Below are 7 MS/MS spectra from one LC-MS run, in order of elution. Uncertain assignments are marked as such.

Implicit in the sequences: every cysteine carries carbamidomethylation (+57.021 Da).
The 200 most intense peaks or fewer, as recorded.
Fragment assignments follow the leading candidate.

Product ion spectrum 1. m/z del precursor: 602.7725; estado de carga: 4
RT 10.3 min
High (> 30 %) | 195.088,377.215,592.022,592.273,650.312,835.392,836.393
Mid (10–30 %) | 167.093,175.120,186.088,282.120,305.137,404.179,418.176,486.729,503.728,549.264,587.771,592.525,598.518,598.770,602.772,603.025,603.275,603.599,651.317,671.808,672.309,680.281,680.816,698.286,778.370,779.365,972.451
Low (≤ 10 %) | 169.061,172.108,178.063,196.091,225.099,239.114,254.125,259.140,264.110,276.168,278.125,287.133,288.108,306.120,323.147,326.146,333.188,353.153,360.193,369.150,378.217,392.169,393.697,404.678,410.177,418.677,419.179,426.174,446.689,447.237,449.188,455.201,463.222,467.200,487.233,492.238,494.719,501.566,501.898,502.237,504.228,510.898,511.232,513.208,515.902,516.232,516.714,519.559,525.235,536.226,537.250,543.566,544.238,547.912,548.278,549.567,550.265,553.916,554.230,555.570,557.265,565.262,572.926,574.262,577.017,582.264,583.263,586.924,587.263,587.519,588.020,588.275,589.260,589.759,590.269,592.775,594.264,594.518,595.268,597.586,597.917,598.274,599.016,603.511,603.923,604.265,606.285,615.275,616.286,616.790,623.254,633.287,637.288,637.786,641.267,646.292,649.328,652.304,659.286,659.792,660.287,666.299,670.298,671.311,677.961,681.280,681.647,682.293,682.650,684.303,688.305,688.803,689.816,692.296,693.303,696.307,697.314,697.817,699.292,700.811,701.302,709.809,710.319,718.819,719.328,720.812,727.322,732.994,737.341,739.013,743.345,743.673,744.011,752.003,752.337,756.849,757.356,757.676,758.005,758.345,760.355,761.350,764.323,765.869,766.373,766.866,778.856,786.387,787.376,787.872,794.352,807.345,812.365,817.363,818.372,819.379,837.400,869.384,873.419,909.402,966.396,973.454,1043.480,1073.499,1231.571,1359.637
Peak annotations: {"175.120": "y(1)", "276.168": "y(2)", "377.215": "y(3)", "492.238": "y(4)", "549.264": "y(5)", "650.312": "y(6)", "778.370": "y(7)", "835.392": "y(8)", "972.451": "y(9)", "486.729": "y(9)²⁺", "1073.499": "y(10)", "537.250": "y(10)²⁺", "587.771": "y(11)²⁺", "1231.571": "y(12)", "616.286": "y(12)²⁺", "1359.637": "y(13)", "787.376": "y(15)²⁺", "1043.480": "y(21)²⁺", "757.676": "y(23)³⁺", "195.088": "b(2)", "323.147": "b(3)", "410.177": "b(4)", "467.200": "b(5)", "554.230": "b(6)", "641.267": "b(7)", "698.286": "b(8)", "418.176": "b(9)²⁺", "446.689": "b(10)²⁺", "525.235": "b(11)²⁺", "589.260": "b(12)²⁺", "718.819": "b(15)²⁺", "544.238": "b(17)³⁺", "586.924": "b(18)³⁺", "677.961": "b(21)³⁺", "259.140": "y(2)-NH3", "360.193": "y(3)-NH3", "633.287": "y(6)-NH3", "760.355": "y(7)-H2O", "761.350": "y(7)-NH3", "818.372": "y(8)-NH3", "671.311": "y(13)-H2O²⁺", "671.808": "y(13)-NH3²⁺", "778.856": "y(15)-NH3²⁺", "305.137": "b(3)-H2O", "306.120": "b(3)-NH3", "392.169": "b(4)-H2O", "449.188": "b(5)-H2O", "225.099": "b(5)-H2O²⁺", "536.226": "b(6)-H2O", "623.254": "b(7)-H2O", "680.281": "b(8)-H2O", "516.714": "b(11)-NH3²⁺", "659.286": "b(14)-H2O²⁺", "709.809": "b(15)-H2O²⁺", "807.345": "b(17)-NH3²⁺", "167.093": "a(2)", "598.274": "p-H2O⁴⁺", "598.518": "p-NH3⁴⁺", "602.772": "p⁴⁺", "186.088": "internal GQ", "239.114": "internal TH", "264.110": "internal SGH-H2O", "282.120": "internal SGH", "287.133": "internal QGT", "369.150": "internal SSGH", "196.091": "b(2) iso1", "378.217": "y(3) iso1", "418.677": "b(9)²⁺ iso1", "419.179": "b(9)²⁺ iso2", "487.233": "y(9)²⁺ iso1", "550.265": "y(5) iso1", "587.263": "b(18)³⁺ iso1", "588.275": "y(11)²⁺ iso1", "589.759": "b(12)²⁺ iso1", "598.770": "p-NH3⁴⁺ iso1", "599.016": "p-NH3⁴⁺ iso2", "603.025": "p⁴⁺ iso1", "603.275": "p⁴⁺ iso2", "616.790": "y(12)²⁺ iso1", "651.317": "y(6) iso1", "659.792": "b(14)-H2O²⁺ iso1", "660.287": "b(14)-H2O²⁺ iso2", "672.309": "y(13)-NH3²⁺ iso1", "681.280": "b(8)-H2O iso1", "699.292": "b(8) iso1", "719.328": "b(15)²⁺ iso1", "758.005": "y(23)³⁺ iso1", "758.345": "y(23)³⁺ iso2", "787.872": "y(15)²⁺ iso1", "819.379": "y(8)-NH3 iso1", "836.393": "y(8) iso1", "837.400": "y(8) iso2", "973.454": "y(9) iso1"}
Ranking:
1. HGQSGSSGHGR(cit)QGTTHGQTGDTTR (confidence 90%)
Mass error: -0.0 ppm | Bonds covered: 23 of 23 | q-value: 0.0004

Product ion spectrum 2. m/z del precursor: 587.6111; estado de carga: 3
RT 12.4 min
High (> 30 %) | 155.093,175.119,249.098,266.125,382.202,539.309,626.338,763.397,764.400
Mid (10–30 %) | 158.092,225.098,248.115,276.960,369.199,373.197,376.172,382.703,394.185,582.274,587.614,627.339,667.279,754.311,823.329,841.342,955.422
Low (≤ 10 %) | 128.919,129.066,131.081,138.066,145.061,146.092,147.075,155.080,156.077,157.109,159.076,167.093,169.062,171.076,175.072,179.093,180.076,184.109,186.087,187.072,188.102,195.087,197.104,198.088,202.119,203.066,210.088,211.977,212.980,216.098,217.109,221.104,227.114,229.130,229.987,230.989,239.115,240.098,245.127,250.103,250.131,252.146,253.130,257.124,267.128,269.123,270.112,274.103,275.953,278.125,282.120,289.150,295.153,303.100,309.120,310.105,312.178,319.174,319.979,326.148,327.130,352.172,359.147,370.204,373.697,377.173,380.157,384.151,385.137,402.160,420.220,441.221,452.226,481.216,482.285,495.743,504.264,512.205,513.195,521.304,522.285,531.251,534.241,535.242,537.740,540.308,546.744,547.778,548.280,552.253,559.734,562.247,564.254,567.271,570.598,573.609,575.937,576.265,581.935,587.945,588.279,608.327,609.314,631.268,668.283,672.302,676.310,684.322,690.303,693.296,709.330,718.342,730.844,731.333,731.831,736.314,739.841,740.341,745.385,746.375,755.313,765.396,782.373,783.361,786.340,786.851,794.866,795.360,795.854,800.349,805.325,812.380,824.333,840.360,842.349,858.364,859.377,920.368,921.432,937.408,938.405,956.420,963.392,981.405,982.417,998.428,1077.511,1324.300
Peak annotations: {"175.119": "y(1)", "312.178": "y(2)", "369.199": "y(3)", "482.285": "y(4)", "539.309": "y(5)", "626.338": "y(6)", "763.397": "y(7)", "382.202": "y(7)²⁺", "504.264": "y(9)²⁺", "547.778": "y(10)²⁺", "684.322": "y(13)²⁺", "812.380": "y(15)²⁺", "266.125": "b(2)", "394.185": "b(3)", "481.216": "b(4)", "552.253": "b(5)", "667.279": "b(6)", "754.311": "b(7)", "841.342": "b(8)", "998.428": "b(9)", "157.109": "y(1)-H2O", "158.092": "y(1)-NH3", "295.153": "y(2)-NH3", "352.172": "y(3)-NH3", "522.285": "y(5)-NH3", "608.327": "y(6)-H2O", "609.314": "y(6)-NH3", "745.385": "y(7)-H2O", "746.375": "y(7)-NH3", "373.197": "y(7)-H2O²⁺", "452.226": "y(8)-NH3²⁺", "495.743": "y(9)-NH3²⁺", "1077.511": "y(10)-NH3", "739.841": "y(14)-NH3²⁺", "248.115": "b(2)-H2O", "249.098": "b(2)-NH3", "376.172": "b(3)-H2O", "534.241": "b(5)-H2O", "823.329": "b(8)-H2O", "981.405": "b(9)-NH3", "559.734": "b(10)-NH3²⁺", "631.268": "b(12)-H2O²⁺", "581.935": "p-NH3³⁺", "587.614": "p³⁺", "131.081": "internal SA-CO", "145.061": "internal SG", "147.075": "internal SS-CO", "159.076": "internal SA", "167.093": "internal GH-CO", "175.072": "internal SS", "187.072": "internal AD", "188.102": "internal QS-CO", "195.087": "internal GH", "197.104": "internal HS-CO", "198.088": "internal QS-H2O", "203.066": "internal DS", "216.098": "internal QS", "225.098": "internal HS", "227.114": "internal SR(cit)-H2O", "229.130": "internal QQ-CO", "245.127": "internal SR(cit)", "257.124": "internal QQ", "274.103": "internal SAD", "282.120": "internal HSG", "402.160": "internal QSAD", "250.103": "b(2)-NH3 iso1", "267.128": "b(2) iso1", "370.204": "y(3) iso1", "373.697": "y(7)-H2O²⁺ iso1", "377.173": "b(3)-H2O iso1", "382.703": "y(7)²⁺ iso1", "535.242": "b(5)-H2O iso1", "540.308": "y(5) iso1", "582.274": "p-NH3³⁺ iso1", "587.945": "p³⁺ iso1", "588.279": "p³⁺ iso2", "627.339": "y(6) iso1", "668.283": "b(6) iso1", "740.341": "y(14)-NH3²⁺ iso1", "755.313": "b(7) iso1", "764.400": "y(7) iso1", "765.396": "y(7) iso2", "824.333": "b(8)-H2O iso1", "842.349": "b(8) iso1", "982.417": "b(9)-NH3 iso1"}
Ranking:
1. HQQSADSSR(cit)HSGIGHR (confidence 90%)
Mass error: +0.9 ppm | Bonds covered: 15 of 15 | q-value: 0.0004

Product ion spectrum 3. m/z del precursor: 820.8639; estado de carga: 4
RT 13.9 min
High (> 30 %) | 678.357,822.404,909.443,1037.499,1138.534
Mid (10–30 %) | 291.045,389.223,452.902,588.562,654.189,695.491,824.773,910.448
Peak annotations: {"389.223": "y(3)", "678.357": "y(6)", "909.443": "y(9)", "1037.499": "y(10)", "1138.534": "y(11)", "910.448": "y(9) iso1"}
Ranking:
1. HGTTHGQTGDTSGHSQSGHGQSTQSGSSTTGR(cit)R (confidence 40%)
2. another sequence or form (confidence 60%)

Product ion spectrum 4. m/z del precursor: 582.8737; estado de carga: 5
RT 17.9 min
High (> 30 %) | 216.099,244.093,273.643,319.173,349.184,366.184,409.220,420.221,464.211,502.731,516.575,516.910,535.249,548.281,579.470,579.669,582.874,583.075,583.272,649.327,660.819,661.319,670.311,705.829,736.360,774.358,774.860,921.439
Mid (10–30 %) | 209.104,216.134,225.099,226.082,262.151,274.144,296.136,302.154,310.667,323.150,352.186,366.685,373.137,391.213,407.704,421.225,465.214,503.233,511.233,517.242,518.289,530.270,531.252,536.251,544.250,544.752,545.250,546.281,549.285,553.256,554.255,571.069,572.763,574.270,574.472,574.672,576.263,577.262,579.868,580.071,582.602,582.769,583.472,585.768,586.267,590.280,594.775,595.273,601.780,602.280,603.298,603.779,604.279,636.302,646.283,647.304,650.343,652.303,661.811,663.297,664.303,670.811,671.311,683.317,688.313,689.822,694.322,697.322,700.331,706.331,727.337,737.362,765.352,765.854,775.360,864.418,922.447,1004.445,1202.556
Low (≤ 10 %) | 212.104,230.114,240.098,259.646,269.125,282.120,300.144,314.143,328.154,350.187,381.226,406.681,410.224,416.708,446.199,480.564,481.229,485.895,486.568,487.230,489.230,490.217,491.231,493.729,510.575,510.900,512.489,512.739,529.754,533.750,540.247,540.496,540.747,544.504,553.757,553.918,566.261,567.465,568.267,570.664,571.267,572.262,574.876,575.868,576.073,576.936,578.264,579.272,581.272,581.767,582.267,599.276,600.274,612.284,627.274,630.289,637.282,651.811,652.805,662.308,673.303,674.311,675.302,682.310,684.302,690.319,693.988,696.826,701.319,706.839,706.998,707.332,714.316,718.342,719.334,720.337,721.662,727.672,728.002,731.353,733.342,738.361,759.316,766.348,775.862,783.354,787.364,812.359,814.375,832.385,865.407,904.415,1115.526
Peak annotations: {"262.151": "y(2)", "319.173": "y(3)", "420.221": "y(4)", "548.281": "y(5)", "649.327": "y(6)", "736.360": "y(7)", "864.418": "y(8)", "921.439": "y(9)", "529.754": "y(10)²⁺", "1115.526": "y(11)", "1202.556": "y(12)", "601.780": "y(12)²⁺", "670.311": "y(13)²⁺", "705.829": "y(14)²⁺", "774.358": "y(15)²⁺", "516.575": "y(15)³⁺", "296.136": "b(3)", "409.220": "b(4)", "546.281": "b(5)", "273.643": "b(5)²⁺", "603.298": "b(6)", "302.154": "b(6)²⁺", "731.353": "b(7)", "366.184": "b(7)²⁺", "416.708": "b(8)²⁺", "502.731": "b(10)²⁺", "553.256": "b(11)²⁺", "603.779": "b(12)²⁺", "530.270": "y(5)-H2O", "531.252": "y(5)-NH3", "719.334": "y(7)-NH3", "904.415": "y(9)-NH3", "696.826": "y(14)-H2O²⁺", "697.322": "y(14)-NH3²⁺", "765.352": "y(15)-H2O²⁺", "391.213": "b(4)-H2O", "407.704": "b(8)-H2O²⁺", "493.729": "b(10)-H2O²⁺", "544.250": "b(11)-H2O²⁺", "594.775": "b(12)-H2O²⁺", "381.226": "a(4)", "579.272": "p-NH3⁵⁺", "209.104": "internal HA", "212.104": "internal QT-H2O", "216.099": "internal QS", "225.099": "internal HS", "230.114": "internal QT", "282.120": "internal HSG", "323.150": "internal HGQ", "274.144": "b(5)²⁺ iso1", "366.685": "b(7)²⁺ iso1", "410.224": "b(4) iso1", "421.225": "y(4) iso1", "503.233": "b(10)²⁺ iso1", "516.910": "y(15)³⁺ iso1", "517.242": "y(15)³⁺ iso2", "544.752": "b(11)-H2O²⁺ iso1", "545.250": "b(11)-H2O²⁺ iso2", "549.285": "y(5) iso1", "553.757": "b(11)²⁺ iso1", "579.470": "p-NH3⁵⁺ iso1", "579.669": "p-NH3⁵⁺ iso2", "579.868": "p-NH3⁵⁺ iso3", "595.273": "b(12)-H2O²⁺ iso1", "602.280": "y(12)²⁺ iso1", "604.279": "b(12)²⁺ iso1", "670.811": "y(13)²⁺ iso1", "671.311": "y(13)²⁺ iso2", "706.331": "y(14)²⁺ iso1", "706.839": "y(14)²⁺ iso2", "720.337": "y(7)-NH3 iso1", "737.362": "y(7) iso1", "738.361": "y(7) iso2", "765.854": "y(15)-H2O²⁺ iso1", "774.860": "y(15)²⁺ iso1", "775.360": "y(15)²⁺ iso2", "775.862": "y(15)²⁺ iso3", "922.447": "y(9) iso1"}
Ranking:
1. HGTIHGQTGDTTRHAHSGHGQSTQTGSR isolated at M+1 (confidence 99%)
Bonds covered: 23 of 27 | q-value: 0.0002

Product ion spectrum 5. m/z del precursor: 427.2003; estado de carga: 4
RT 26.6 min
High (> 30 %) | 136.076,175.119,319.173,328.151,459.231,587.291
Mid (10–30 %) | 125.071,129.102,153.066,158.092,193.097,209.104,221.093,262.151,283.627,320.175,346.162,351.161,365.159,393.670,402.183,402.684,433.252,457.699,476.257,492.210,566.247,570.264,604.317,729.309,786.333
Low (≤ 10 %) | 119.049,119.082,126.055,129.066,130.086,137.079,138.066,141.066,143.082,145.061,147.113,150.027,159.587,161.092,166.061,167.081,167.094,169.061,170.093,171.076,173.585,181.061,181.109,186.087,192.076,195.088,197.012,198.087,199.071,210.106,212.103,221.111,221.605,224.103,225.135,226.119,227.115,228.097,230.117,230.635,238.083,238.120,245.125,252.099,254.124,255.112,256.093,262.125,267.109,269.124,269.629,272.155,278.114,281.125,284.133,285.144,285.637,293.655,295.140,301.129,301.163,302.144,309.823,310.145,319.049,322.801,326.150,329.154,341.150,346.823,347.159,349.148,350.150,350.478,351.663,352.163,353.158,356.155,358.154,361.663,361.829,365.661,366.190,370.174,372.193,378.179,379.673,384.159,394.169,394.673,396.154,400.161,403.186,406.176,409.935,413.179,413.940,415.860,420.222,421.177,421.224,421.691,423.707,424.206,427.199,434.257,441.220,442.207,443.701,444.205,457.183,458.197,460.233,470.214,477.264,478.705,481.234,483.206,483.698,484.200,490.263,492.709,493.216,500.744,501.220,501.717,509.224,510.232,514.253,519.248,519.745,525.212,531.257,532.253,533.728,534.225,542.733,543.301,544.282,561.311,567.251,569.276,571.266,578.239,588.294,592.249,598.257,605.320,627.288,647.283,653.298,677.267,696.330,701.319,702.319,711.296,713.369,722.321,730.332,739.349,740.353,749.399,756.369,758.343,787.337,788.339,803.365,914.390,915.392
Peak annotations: {"175.119": "y(1)", "262.151": "y(2)", "319.173": "y(3)", "604.317": "y(5)", "209.104": "b(2)", "346.162": "b(3)", "173.585": "b(3)²⁺", "509.224": "b(4)", "566.247": "b(5)", "283.627": "b(5)²⁺", "729.309": "b(6)", "365.159": "b(6)²⁺", "786.333": "b(7)", "393.670": "b(7)²⁺", "914.390": "b(8)", "457.699": "b(8)²⁺", "501.220": "b(9)²⁺", "158.092": "y(1)-NH3", "245.125": "y(2)-NH3", "301.163": "y(3)-H2O", "302.144": "y(3)-NH3", "587.291": "y(5)-NH3", "293.655": "y(5)-H2O²⁺", "328.151": "b(3)-H2O", "711.296": "b(6)-H2O", "356.155": "b(6)-H2O²⁺", "492.210": "b(9)-H2O²⁺", "542.733": "b(10)-H2O²⁺", "181.109": "a(2)", "481.234": "a(4)", "701.319": "a(6)", "427.199": "p⁴⁺", "145.061": "internal GS", "186.087": "internal GQ", "193.097": "internal YG-CO", "221.093": "internal YG", "278.114": "internal GYG", "301.129": "internal HY", "349.148": "internal YGQ", "358.154": "internal HYG", "406.176": "internal GYGQ", "136.076": "imm. Y", "137.079": "imm. Y iso1", "210.106": "b(2) iso1", "320.175": "y(3) iso1", "329.154": "b(3)-H2O iso1", "365.661": "b(6)²⁺ iso1", "394.169": "b(7)²⁺ iso1", "394.673": "b(7)²⁺ iso2", "458.197": "b(8)²⁺ iso1", "492.709": "b(9)-H2O²⁺ iso1", "501.717": "b(9)²⁺ iso1", "510.232": "b(4) iso1", "567.251": "b(5) iso1", "588.294": "y(5)-NH3 iso1", "605.320": "y(5) iso1", "702.319": "a(6) iso1", "787.337": "b(7) iso1", "788.339": "b(7) iso2", "915.392": "b(8) iso1"}
Ranking:
1. HAHYGYGQSTQ(deam)RGSR (confidence 90%)
Mass error: +0.2 ppm | Bonds covered: 12 of 14

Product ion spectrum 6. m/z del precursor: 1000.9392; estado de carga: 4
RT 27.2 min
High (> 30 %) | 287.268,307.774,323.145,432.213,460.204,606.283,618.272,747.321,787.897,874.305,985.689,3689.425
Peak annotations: {"606.283": "y(6)", "323.145": "b(4)", "460.204": "b(5)", "618.272": "b(7)", "747.321": "b(8)"}
Ranking:
1. AGHGHSAESSRQSGTHHAEN(deam)SSGGQAASSHEQARSSAGER isolated at M+2 (confidence 30%)
2. AGHGHSAESSRQSGTHHAENSSGGQAASSHEQARSSAGER isolated at M+3 (confidence 10%)
3. AGHGHSAESSRQSGTHHAENSSGGQ(deam)AASSHEQARSSAGER isolated at M+2 (confidence 5%)
4. AGHGHSAESSRQ(deam)SGTHHAENSSGGQAASSHEQARSSAGER isolated at M+2 (confidence 5%)
5. another sequence or form (confidence 50%)
Deamidation and a 13C precursor both add about 1 Da.

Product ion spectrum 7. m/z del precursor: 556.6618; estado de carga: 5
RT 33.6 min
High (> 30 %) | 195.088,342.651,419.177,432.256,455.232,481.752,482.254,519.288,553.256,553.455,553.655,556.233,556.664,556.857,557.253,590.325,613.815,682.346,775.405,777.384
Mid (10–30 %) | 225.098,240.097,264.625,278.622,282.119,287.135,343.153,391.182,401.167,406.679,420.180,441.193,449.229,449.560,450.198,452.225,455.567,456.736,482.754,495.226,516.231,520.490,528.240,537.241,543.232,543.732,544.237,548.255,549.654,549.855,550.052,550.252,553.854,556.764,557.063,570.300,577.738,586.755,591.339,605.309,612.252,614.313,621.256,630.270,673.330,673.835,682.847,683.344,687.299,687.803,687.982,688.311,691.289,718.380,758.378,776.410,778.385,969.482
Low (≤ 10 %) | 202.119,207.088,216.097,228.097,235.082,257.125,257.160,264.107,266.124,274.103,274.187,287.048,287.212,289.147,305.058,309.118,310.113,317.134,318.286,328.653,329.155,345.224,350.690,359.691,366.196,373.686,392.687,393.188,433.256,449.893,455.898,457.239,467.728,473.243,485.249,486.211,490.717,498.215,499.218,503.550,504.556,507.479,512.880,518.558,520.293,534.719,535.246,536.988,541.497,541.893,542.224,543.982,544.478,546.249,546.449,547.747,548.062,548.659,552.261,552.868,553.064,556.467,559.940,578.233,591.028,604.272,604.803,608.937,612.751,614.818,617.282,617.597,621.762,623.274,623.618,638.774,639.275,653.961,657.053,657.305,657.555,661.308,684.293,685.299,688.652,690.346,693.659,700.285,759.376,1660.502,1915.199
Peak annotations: {"274.187": "y(2)", "345.224": "y(3)", "432.256": "y(4)", "519.288": "y(5)", "590.325": "y(6)", "718.380": "y(7)", "359.691": "y(7)²⁺", "775.405": "y(8)", "456.736": "y(9)²⁺", "969.482": "y(10)", "485.249": "y(10)²⁺", "570.300": "y(12)²⁺", "613.815": "y(13)²⁺", "682.346": "y(14)²⁺", "455.232": "y(14)³⁺", "195.088": "b(2)", "282.119": "b(3)", "419.177": "b(4)", "278.622": "b(5)²⁺", "684.293": "b(6)", "342.651": "b(6)²⁺", "406.679": "b(7)²⁺", "450.198": "b(8)²⁺", "543.232": "b(10)²⁺", "630.270": "b(12)²⁺", "518.558": "b(14)³⁺", "604.272": "b(17)³⁺", "623.274": "b(18)³⁺", "257.160": "y(2)-NH3", "350.690": "y(7)-H2O²⁺", "758.378": "y(8)-NH3", "604.803": "y(13)-H2O²⁺", "605.309": "y(13)-NH3²⁺", "673.330": "y(14)-H2O²⁺", "673.835": "y(14)-NH3²⁺", "264.107": "b(3)-H2O", "401.167": "b(4)-H2O", "441.193": "b(8)-H2O²⁺", "534.719": "b(10)-NH3²⁺", "577.738": "b(11)-H2O²⁺", "578.233": "b(11)-NH3²⁺", "621.256": "b(12)-H2O²⁺", "700.285": "b(13)-NH3²⁺", "391.182": "a(4)", "553.064": "p-H2O⁵⁺", "553.256": "p-NH3⁵⁺", "556.664": "p⁵⁺", "207.088": "internal SH-H2O", "216.097": "internal QS", "225.098": "internal SH", "257.125": "internal QQ", "266.124": "internal HQ", "274.103": "internal SAD", "287.135": "internal QSA", "343.153": "b(6)²⁺ iso1", "420.180": "b(4) iso1", "433.256": "y(4) iso1", "455.567": "y(14)³⁺ iso1", "455.898": "y(14)³⁺ iso2", "457.239": "y(9)²⁺ iso1", "520.293": "y(5) iso1", "543.732": "b(10)²⁺ iso1", "544.237": "b(10)²⁺ iso2", "553.455": "p-NH3⁵⁺ iso1", "553.655": "p-NH3⁵⁺ iso2", "553.854": "p-NH3⁵⁺ iso3", "614.313": "y(13)²⁺ iso1", "614.818": "y(13)²⁺ iso2", "621.762": "b(12)-H2O²⁺ iso1", "682.847": "y(14)²⁺ iso1", "683.344": "y(14)²⁺ iso2", "685.299": "b(6) iso1", "759.376": "y(8)-NH3 iso1", "776.410": "y(8) iso1"}
Ranking:
1. HGSHHQQSADSSR(cit)HSGIGHGQASSAVR (confidence 85%)
2. HGSHHQQSADSSRHSGIGHGQASSAVR isolated at M+1 (confidence 5%)
Deamidation and a 13C precursor both add about 1 Da.
Mass error: +1.7 ppm | Bonds covered: 21 of 26 | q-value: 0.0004

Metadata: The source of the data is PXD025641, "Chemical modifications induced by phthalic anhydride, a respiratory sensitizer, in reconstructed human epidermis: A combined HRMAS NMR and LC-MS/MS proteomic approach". Sample from Homo sapiens. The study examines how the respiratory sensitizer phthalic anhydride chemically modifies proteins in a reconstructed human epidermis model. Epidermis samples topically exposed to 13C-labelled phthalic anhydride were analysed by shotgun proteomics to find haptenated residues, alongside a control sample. Experimental condition: material: reconstructed human epidermis; treatment: phthalic anhydride (13C). Enzyme: trypsin. The spectra were recorded on Q Exactive HF.